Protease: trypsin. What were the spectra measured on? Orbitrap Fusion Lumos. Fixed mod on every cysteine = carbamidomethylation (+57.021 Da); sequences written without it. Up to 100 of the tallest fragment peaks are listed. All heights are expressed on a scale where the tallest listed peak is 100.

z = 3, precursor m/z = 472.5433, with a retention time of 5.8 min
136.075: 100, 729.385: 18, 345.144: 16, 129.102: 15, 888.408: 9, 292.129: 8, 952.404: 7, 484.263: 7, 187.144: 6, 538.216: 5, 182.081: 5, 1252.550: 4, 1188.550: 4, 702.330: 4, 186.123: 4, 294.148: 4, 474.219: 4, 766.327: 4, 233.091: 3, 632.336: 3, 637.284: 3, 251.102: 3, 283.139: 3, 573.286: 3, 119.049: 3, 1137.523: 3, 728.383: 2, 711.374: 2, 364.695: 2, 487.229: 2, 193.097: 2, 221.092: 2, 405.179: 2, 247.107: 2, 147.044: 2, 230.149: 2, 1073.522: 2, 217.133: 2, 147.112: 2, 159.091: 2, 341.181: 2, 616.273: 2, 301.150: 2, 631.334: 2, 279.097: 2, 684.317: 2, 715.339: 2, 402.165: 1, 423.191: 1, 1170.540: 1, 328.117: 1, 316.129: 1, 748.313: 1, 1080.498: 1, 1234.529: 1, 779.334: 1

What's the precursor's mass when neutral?
The neutral mass is 1414.608 Da, from (m/z − 1.00728) × 3.

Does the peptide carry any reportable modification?
Yes, it has oxidation on M10.

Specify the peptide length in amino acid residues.
Residues: 11.

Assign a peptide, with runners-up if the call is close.
YDGKWEVDEM(ox)K (prob. 0.99)

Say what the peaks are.
136.075 is Imm-Y; 129.102 is y1-H2O; 888.408 is y7-CH4SO; 952.404 is y7; 538.216 is y4; 1252.550 is y10; 1188.550 is y10-CH4SO; 702.330 is y6-CH4SO; 186.123 is internal GK; 294.148 is y2; 474.219 is y4-CH4SO; 766.327 is y6; 637.284 is y5; 251.102 is a2; 573.286 is y5-CH4SO; 1137.523 is y9; 487.229 is internal DGKW; 405.179 is y3-H2O; 230.149 is y2-CH4SO; 1073.522 is y9-CH4SO; 147.112 is y1; 159.091 is Imm-W; 301.150 is internal DGK; 279.097 is b2; 423.191 is y3; 316.129 is internal WE; 748.313 is y6-H2O; 1080.498 is y8; 1234.529 is y10-H2O; 779.334 is b6

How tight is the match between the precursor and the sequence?
Referenced to the computed m/z of 472.5431, the error is +0.4 ppm.

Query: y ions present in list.
y1, y2, y3, y4, y5, y6, y7, y8, y9 and y10.

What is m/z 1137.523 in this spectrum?
That peak, m/z 1137.523, is y9: the last 9 residues (GKWEVDEMK), charge 1+.

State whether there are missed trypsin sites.
Count: 1. Location: after K4.